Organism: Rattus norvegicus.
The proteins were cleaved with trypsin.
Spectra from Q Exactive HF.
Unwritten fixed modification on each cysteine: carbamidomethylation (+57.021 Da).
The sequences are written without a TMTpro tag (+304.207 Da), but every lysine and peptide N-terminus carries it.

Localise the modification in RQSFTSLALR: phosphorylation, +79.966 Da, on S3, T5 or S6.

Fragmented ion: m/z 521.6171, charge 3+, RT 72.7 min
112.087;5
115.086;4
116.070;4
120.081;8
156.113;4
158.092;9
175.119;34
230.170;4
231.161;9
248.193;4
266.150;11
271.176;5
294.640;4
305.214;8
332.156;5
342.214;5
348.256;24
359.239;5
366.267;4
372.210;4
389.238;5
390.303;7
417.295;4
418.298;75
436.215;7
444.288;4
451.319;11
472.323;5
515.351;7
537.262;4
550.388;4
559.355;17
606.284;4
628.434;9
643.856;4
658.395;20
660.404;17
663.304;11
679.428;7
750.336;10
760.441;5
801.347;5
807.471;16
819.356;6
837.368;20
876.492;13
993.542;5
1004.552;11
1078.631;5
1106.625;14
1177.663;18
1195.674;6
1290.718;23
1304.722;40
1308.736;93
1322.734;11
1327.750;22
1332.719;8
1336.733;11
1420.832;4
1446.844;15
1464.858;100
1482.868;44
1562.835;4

The modification resides on S3; written in full, RQS[Phospho]FTSLALR. y6+ at 660.404 and y7+ at 807.471 can be explained by S3 but not by T5. With the modification on S3 there is a fit to y5+ at 559.355, y6+ at 660.404 and y7+ at 807.471; with it on S6 there is not.

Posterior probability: 99%
Peaks accounted for:
ion	m/z
imm R-NH3	112.087
imm F	120.081
y1-NH3+	158.092
y1+	175.119
b1++	231.161
y2-NH3+	271.176
whole tag	305.214
y3-NH3+	342.214
y3+	359.239
y4+	472.323
b6-H2O++	537.262
y5+	559.355
b3-H3PO4+	658.395
y6+	660.404
y7+	807.471
y8-H3PO4+	876.492
b6-H3PO4+	993.542
y9-H3PO4+	1004.552
b7-H3PO4+	1106.625
b8-H3PO4+	1177.663
parent+	1562.835